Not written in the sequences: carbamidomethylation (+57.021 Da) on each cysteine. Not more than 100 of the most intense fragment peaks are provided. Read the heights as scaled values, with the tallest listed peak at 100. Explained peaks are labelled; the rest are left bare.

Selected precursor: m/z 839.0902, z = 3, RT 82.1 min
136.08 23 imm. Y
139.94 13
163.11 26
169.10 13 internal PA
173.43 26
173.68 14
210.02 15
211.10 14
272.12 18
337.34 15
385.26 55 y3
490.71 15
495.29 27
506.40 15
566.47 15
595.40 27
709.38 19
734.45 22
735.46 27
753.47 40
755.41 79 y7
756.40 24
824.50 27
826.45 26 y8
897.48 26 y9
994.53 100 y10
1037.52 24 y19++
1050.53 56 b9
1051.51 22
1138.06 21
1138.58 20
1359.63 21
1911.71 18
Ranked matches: {"LQAEPRPEEPPNYPAAPASDPLR": "90%"}
Mass error: -0.6 ppm; Share of listed intensity explained: 45%; Bonds covered: 7 of 22; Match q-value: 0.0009; Species: Homo sapiens; Neutral mass: 2514.249 Da; Stretches of unproven order: L1-E4, P5-E9, P10-Y13, P17-D20, P21-R23

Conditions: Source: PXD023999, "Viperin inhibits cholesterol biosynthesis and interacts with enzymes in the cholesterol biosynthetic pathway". The sample comes from Homo sapiens. Sample conditions: strain: HEK293T; material: cells; genotype: 3x-FLAG-viperin overexpression; treatment: anti-FLAG pull-down; extract: anti-FLAG immunoprecipitation. Enzyme used for proteolysis: trypsin. Spectra were acquired by HCD fragmentation; the instrument was Orbitrap Fusion.